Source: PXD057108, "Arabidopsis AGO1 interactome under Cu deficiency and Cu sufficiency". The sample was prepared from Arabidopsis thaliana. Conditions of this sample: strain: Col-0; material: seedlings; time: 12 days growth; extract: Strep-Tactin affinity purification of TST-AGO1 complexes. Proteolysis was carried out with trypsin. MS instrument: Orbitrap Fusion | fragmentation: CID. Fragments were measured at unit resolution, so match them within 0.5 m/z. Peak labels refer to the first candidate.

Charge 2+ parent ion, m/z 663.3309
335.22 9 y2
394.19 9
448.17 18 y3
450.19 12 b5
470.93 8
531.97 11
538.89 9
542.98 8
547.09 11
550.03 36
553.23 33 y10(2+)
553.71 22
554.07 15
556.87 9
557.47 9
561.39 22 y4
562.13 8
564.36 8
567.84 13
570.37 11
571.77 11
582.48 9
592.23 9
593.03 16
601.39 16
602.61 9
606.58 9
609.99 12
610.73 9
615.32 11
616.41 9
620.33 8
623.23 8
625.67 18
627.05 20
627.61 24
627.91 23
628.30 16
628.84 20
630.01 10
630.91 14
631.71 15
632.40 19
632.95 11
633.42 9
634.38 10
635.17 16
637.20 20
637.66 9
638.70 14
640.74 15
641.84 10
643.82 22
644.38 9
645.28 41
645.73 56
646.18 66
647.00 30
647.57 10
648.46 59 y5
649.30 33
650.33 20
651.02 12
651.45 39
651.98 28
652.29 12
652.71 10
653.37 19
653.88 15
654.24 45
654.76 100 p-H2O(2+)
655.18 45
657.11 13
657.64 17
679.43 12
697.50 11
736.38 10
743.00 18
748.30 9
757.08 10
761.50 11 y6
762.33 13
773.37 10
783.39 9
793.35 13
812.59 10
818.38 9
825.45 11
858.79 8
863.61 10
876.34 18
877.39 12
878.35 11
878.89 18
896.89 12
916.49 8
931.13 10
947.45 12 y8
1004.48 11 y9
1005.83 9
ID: GYTGADISLIC(cam)R, near certain, 99%
Mods: carbamidomethylation on C11
Formula: C56H92N16O19S
Theoretical neutral mass: 1324.6445 Da
Neutral mass: 1324.647 Da
Stretches of unproven order: G1-Y2, C11-R12